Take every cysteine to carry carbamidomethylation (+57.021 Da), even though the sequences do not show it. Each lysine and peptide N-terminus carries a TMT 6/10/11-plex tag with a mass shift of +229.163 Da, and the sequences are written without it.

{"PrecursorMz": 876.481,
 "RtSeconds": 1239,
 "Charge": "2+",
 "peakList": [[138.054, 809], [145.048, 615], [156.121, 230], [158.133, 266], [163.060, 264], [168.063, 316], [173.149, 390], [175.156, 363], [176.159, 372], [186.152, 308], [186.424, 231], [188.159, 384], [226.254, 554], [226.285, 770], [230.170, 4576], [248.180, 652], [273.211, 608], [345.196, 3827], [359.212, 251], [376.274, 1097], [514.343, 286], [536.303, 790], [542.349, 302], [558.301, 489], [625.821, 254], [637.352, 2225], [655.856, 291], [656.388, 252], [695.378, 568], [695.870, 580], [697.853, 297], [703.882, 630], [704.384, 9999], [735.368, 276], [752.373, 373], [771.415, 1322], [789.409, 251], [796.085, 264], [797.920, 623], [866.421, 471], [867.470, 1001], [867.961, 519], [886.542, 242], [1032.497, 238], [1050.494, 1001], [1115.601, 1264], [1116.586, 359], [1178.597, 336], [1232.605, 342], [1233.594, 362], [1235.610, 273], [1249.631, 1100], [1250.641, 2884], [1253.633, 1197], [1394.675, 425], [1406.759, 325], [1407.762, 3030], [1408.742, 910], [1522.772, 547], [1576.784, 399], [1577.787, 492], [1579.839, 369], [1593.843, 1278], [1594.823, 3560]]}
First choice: DPSKNDTCK [99%]
Modifications: only the fixed ones | Calculated monoisotopic mass: 1750.9492 Da | From protein: Cytochrome b5 type B (CYB5B, O43169) | Species: Homo sapiens | Order taken from the database: S3-K4
Interpreted peaks: 230.170 -> cleaved tag, 345.196 -> b1, 376.274 -> y1, 536.303 -> y2, 542.349 -> internal-PSK, 558.301 -> b6++, 637.352 -> y3, 655.856 -> y7++, 656.388 -> internal-PSKN, 695.378 -> y8-H2O++, 695.870 -> y8-NH3++, 704.384 -> y8++, 752.373 -> y4, 771.415 -> internal-PSKND, 866.421 -> y5, 867.470 -> p-H2O++, 867.961 -> p-NH3++, 886.542 -> b4, 1115.601 -> b6, 1407.762 -> y8

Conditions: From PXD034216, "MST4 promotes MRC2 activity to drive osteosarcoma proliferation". Organism of origin: Homo sapiens. Conditions of this sample: strain: SaOS-2; material: osteosarcoma cells; tmt mix: MST4 overexpression and empty vector control, three replicates each. The protease here was trypsin. Run on Orbitrap Fusion, fragmented with HCD.